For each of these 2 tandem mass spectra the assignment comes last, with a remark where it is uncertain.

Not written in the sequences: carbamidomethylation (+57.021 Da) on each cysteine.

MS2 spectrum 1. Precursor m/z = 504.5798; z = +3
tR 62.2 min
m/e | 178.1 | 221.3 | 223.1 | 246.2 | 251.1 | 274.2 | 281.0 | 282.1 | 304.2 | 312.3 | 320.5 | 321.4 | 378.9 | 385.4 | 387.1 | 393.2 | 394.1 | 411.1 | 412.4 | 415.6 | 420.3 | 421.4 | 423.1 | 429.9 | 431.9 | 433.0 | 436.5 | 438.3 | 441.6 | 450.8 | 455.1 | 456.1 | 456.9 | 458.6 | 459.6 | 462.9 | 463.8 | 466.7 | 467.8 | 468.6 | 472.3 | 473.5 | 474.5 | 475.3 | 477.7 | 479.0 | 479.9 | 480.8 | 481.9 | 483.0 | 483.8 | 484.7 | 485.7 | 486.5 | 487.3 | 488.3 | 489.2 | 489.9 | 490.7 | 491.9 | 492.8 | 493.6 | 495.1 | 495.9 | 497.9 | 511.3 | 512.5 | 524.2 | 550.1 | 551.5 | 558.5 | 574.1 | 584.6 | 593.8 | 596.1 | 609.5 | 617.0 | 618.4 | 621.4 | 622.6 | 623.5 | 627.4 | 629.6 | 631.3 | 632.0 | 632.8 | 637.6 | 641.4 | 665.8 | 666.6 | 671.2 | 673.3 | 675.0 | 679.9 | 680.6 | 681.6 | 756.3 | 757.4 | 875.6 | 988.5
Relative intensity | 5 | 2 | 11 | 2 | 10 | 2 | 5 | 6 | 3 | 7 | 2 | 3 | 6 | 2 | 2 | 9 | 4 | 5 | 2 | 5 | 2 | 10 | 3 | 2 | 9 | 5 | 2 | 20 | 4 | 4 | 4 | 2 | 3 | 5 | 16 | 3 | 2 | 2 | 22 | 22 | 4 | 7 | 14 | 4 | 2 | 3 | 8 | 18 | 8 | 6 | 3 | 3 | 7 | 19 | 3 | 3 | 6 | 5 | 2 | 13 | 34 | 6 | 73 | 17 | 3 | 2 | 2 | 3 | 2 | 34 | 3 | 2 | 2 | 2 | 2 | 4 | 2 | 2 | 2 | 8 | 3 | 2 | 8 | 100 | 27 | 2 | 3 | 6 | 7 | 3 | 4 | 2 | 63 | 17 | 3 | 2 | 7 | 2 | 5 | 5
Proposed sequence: YSCIILDEAHER[Label:13C(6)], probability 0.98
What each peak is: 223.1 -> a2; 251.1 -> b2; 393.2 -> b3-H2O; 411.1 -> b3; 421.4 -> y10 3+; 438.3 -> y7 2+; 495.1 -> y8 2+; 524.2 -> b4; 551.5 -> y9 2+; 631.3 -> y10 2+; 675.0 -> y11 2+; 988.5 -> y8

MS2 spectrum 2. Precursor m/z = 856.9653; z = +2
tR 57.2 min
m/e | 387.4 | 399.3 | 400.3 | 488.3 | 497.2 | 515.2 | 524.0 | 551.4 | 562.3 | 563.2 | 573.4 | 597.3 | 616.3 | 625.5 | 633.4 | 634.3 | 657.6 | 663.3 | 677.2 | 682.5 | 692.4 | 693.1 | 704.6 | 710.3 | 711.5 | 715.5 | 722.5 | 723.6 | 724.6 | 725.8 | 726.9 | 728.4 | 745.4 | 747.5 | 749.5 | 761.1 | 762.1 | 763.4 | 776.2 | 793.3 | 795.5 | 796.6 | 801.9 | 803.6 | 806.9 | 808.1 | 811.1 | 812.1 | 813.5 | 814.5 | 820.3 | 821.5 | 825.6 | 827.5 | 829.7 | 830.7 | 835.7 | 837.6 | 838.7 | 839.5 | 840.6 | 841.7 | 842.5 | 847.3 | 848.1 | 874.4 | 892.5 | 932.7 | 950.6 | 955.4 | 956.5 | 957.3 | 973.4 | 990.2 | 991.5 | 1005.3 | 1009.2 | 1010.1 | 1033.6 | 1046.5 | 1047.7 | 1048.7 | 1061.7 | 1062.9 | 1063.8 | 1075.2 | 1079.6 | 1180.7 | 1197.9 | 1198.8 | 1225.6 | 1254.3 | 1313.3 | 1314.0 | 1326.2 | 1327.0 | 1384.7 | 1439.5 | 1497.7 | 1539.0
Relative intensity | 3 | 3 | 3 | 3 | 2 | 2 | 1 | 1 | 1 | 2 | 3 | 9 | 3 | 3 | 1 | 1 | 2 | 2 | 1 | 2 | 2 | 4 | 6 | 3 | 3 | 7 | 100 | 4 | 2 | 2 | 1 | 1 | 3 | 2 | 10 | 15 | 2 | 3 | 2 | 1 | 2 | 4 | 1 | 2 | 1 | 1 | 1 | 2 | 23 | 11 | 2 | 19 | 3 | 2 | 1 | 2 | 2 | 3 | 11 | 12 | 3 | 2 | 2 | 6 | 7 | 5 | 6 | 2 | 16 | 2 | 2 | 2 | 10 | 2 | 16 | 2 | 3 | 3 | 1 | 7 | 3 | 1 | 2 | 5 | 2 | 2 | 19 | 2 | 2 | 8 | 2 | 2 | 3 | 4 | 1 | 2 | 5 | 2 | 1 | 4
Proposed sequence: SQIADLEEVPHTIVR[Label:13C(6)], probability 0.75; alternatively something unlisted, probability 0.25
What each peak is: 400.3 -> b4; 693.1 -> y12 2+; 711.5 -> y6-NH3; 749.5 -> y13 2+; 813.5 -> y14 2+; 848.1 -> prec-H2O 2+; 956.5 -> y8; 1198.8 -> y10; 1384.7 -> y12

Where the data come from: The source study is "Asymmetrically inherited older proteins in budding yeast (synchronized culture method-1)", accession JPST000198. Sample source (organism): Saccharomyces cerevisiae. The proteins had been digested by trypsin. The spectra were recorded on LTQ Orbitrap. Fragment tolerance: 0.5 m/z.